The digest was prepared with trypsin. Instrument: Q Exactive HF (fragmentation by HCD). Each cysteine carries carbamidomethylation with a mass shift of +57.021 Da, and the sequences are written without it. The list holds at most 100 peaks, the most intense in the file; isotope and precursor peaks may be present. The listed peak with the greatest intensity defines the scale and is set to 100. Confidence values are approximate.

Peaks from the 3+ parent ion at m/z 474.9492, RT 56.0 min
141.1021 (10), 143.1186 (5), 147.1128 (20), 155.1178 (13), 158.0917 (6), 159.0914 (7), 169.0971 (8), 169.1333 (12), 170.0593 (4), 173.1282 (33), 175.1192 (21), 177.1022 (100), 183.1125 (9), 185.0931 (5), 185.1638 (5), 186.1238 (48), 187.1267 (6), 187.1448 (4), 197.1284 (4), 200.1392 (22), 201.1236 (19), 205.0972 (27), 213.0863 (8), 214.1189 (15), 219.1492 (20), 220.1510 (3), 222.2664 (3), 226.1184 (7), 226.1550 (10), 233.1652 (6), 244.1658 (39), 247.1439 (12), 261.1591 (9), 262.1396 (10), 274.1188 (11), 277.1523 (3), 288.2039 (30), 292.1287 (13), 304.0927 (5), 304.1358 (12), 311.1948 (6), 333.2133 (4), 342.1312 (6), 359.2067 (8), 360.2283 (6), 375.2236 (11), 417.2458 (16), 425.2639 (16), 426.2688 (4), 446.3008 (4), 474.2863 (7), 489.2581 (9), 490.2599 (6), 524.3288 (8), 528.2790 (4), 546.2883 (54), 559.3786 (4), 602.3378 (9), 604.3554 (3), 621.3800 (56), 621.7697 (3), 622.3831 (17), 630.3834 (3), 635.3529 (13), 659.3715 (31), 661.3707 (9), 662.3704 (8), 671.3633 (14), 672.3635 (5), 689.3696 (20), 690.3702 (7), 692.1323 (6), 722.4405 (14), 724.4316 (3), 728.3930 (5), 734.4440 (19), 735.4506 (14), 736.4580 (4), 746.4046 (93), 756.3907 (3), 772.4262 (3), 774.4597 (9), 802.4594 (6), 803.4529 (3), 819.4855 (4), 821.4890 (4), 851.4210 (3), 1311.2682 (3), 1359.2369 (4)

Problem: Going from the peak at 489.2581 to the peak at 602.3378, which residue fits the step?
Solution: For a gap of 113.0797, the match is leucine or isoleucine (L/I), with residue mass 113.0841.

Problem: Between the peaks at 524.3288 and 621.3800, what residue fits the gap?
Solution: Delta = 97.0512; match: proline (P) (residue mass 97.0528).

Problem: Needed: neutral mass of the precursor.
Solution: The value is 1421.826 Da, the product of (m/z − 1.00728) and 3.

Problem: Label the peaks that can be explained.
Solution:
ion	m/z
y5	621.3800
y2	288.2039
y1	175.1192
b6	689.3696
y5+i	622.3831
y3	425.2639
b6-H2O	671.3633
a7	774.4597
b5	602.3378
b4	489.2581
y4	524.3288
b6+i	690.3702
y5^2	311.1948
b7	802.4594
y1-NH3	158.0917
b4+i	490.2599
b6-H2O+i	672.3635
y7	821.4890
y3+i	426.2688
y5-NH3	604.3554

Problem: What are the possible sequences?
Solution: RFQGLSLPVHLR
Match probability: 0.99
Likely interfering peptide: GFSLEELR, charge 2, m/z 475.75; its peaks: b2 205.0972, b3 292.1287, y3 417.2458, y4 546.2883, y5 659.3715, y6 746.4046